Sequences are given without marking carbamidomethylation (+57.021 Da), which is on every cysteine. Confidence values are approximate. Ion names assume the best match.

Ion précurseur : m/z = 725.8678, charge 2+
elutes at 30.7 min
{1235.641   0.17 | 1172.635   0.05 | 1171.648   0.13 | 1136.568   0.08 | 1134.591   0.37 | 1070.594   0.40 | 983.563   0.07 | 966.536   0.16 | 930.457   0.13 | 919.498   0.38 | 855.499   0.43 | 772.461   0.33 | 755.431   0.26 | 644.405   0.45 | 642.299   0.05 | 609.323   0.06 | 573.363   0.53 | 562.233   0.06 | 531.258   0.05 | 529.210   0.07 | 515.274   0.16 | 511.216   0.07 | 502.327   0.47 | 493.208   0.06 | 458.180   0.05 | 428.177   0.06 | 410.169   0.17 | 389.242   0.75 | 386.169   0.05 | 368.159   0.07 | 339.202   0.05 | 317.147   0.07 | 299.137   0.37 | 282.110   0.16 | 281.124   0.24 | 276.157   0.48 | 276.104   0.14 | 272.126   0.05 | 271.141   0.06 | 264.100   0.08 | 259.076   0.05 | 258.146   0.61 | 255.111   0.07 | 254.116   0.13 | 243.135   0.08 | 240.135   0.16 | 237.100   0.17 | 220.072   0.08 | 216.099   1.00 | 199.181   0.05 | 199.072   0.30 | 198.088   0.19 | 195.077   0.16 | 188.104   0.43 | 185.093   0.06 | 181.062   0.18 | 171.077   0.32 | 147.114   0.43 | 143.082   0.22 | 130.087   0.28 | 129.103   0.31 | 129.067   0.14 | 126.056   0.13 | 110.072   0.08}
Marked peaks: 147.11 y1 +K | 276.16 y2 +E | 389.24 y3 +L | 502.33 y4 +L | 573.36 y5 +A | 644.41 y6 +A | 772.46 y7 +Q | 919.50 y8 +M(ox) | 1134.59 y10 +SQ | 1235.64 y11 +T | 216.10 b2 +NT | 317.15 b3 +T | 129.10 y1-H2O | 130.09 y1-NH3 | 258.15 y2-H2O | 755.43 y7-NH3 | 855.50 y8-CH4SO | 983.56 y9-CH4SO | 515.27 y9-H2O^2 | 1070.59 y10-CH4SO | 609.32 y11-H2O^2 | 198.09 b2-H2O | 199.07 b2-NH3 | 299.14 b3-H2O | 386.17 b4-H2O | 188.10 a2 | 143.08 internal-AA | 243.14 internal-LE | 271.14 internal-QAA | 276.10 internal-QM(ox)
Peptide candidates:
1. NTTSQM(ox)QAALLEK - secure
Modified residues: oxidation on M6 | Formula: C59H103N17O23S | Calculated mass: 1449.7133 Da | Explained intensity: 73% | Bonds covered: 10 of 12

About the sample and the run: The sample is from Homo sapiens. Fragmentation = HCD.